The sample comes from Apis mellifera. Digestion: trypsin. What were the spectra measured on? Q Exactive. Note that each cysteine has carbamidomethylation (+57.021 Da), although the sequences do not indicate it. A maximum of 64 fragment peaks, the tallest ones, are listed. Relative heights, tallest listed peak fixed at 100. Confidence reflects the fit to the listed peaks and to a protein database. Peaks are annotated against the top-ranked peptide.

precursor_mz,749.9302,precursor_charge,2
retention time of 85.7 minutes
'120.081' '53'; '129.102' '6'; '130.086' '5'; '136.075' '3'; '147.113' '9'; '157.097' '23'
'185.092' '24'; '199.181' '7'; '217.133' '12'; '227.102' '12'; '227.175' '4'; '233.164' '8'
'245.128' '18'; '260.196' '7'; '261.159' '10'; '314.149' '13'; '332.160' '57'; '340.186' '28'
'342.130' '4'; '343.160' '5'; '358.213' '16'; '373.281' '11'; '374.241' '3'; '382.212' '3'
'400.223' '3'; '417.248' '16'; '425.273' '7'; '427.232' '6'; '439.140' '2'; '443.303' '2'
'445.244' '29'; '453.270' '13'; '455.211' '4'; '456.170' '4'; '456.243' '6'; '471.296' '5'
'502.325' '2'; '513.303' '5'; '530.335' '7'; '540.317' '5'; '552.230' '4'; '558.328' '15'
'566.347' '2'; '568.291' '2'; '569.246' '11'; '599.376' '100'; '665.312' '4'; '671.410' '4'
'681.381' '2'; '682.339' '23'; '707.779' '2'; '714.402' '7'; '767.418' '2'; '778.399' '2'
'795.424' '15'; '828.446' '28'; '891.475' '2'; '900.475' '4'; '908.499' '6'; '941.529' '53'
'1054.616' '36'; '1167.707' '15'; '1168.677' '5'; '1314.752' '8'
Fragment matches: [(120.081, "imm. F"), (129.102, "y1-H2O"), (130.086, "y1-NH3"), (147.113, "y1"), (157.097, "a2"), (185.092, "b2"), (199.181, "LL-CO internal"), (217.133, "PF-CO internal"), (227.102, "PE internal"), (227.175, "LL internal"), (233.164, "FL-CO internal"), (245.128, "PF internal"), (260.196, "y2"), (261.159, "FL internal"), (314.149, "b3-H2O"), (332.160, "b3"), (340.186, "PEL internal"), (342.130, "DPE internal"), (343.160, "LND internal"), (358.213, "PFL internal"), (373.281, "y3"), (374.241, "FLL internal"), (417.248, "a4"), (427.232, "b4-H2O"), (445.244, "b4"), (453.270, "PELI internal"), (455.211, "DPEL internal"), (456.170, "NDPE internal"), (456.243, "LLND internal"), (471.296, "PFLL internal"), (502.325, "y4"), (530.335, "a5"), (540.317, "b5-H2O"), (558.328, "b5"), (599.376, "y5"), (671.410, "b6"), (714.402, "y6"), (828.446, "y7"), (900.475, "b8"), (941.529, "y8"), (1054.616, "y9"), (1167.707, "y10")]
Proposed sequence: SPFLLLNDPELIK
Estimated confidence: secure, 99%
Monoisotopic mass: 1497.8443 Da
Share of listed intensity explained: 86%
Cleavages seen: 11 of 12
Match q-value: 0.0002
Precursor neutral mass: 1497.846 Da
Order not shown by the fragments: S1-P2